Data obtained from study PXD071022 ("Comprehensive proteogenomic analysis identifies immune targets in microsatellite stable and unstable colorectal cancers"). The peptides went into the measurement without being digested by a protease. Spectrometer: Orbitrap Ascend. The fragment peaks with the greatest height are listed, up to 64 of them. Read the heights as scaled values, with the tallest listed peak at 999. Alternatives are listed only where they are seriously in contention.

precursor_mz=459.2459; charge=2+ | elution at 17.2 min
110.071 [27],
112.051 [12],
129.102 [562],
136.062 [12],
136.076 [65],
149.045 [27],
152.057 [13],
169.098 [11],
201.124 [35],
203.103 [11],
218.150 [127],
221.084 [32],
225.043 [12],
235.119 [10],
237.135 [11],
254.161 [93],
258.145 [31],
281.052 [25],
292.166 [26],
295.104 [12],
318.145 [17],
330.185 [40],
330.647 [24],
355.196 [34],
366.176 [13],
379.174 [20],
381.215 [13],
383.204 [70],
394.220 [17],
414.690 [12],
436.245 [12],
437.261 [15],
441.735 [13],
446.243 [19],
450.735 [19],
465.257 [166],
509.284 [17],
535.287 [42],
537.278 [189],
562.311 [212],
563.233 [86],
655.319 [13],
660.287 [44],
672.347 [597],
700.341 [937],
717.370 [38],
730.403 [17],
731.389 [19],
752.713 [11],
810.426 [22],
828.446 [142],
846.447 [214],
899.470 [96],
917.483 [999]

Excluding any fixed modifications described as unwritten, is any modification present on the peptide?
Modifications to report: none.

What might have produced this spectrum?
PREPGYKA
Conf.: high
Alternatives: none found

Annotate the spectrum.
136.08: immonium Y
201.12: y_2-NH3
218.15: y_2
237.14: b_2-NH3
254.16: b_2
318.15: internal-PGY
366.18: b_3-NH3
381.22: y_3
383.20: b_3
446.24: internal-PGYK
450.74: precursor-NH3++
509.28: a_5
535.29: y_5
537.28: b_5
672.35: a_6
700.34: b_6
810.43: b_7-H2O
917.48: precursor

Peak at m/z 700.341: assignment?
The peak at m/z 700.341 comes from b_6, that is, the first 6 residues (PREPGY), charge 1+.

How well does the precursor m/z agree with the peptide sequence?
m/z (calc) = 459.2456; error = +0.6 ppm.

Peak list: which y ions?
y2, y3 and y5.

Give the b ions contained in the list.
b2, b3, b5 and b6.